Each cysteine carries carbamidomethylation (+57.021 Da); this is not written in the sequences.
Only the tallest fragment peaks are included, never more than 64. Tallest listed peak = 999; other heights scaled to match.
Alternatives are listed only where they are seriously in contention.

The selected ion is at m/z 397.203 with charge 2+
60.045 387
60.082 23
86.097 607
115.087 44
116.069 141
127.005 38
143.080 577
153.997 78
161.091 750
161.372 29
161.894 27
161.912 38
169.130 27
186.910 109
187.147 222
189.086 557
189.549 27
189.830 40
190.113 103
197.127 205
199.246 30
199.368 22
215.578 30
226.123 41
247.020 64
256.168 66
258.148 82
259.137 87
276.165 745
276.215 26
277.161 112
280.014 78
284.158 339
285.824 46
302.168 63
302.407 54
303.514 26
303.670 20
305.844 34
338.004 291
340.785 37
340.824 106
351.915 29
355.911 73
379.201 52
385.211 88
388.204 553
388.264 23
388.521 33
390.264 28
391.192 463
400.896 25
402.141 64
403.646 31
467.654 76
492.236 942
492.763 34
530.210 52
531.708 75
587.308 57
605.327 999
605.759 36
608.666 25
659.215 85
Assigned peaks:
* 276.165 = y2+
* 391.192 = y3+
* 492.236 = y4+
* 605.327 = y5+
* 189.086 = b2+
* 302.168 = b3+
* 259.137 = y2-NH3+
* 587.308 = y5-H2O+
* 284.158 = b3-H2O+
* 385.211 = b4-H2O+
* 60.045 = a1+
* 161.091 = a2+
* 388.204 = p-H2O++
* 86.097 = Imm-L/I
Best match: STITDTR
Probability: 90%
PTMs: none; Chemical formula: C31H56N10O14; Bond coverage: 4 of 6; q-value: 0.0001; Protein match: HEAT repeat domain-containing protein (HFX_1018, I3R3C6); Taxon: Haloferax mediterranei; Residues whose order the peaks leave open: S1-T2, T6-R7

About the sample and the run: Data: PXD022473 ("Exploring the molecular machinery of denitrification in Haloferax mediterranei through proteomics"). In terms of species, the sample is from Haloferax mediterranei ATCC 33500. Recorded for this sample: strain: R-4 (ATCC 33500); material: membrane fraction (detergent micelles); genotype: wild type; treatment: anaerobic with 50 mM nitrate (denitrifying); time: 6 days anaerobic incubation; medium: 20% salt water with 0.5% yeast extract; extract: Triton X-100 solubilised membrane proteins; method: reversed-phase peptide LC, positive ESI QTOF, Auto MS/MS. Peptides were generated by digestion with trypsin. Acquired with CID fragmentation.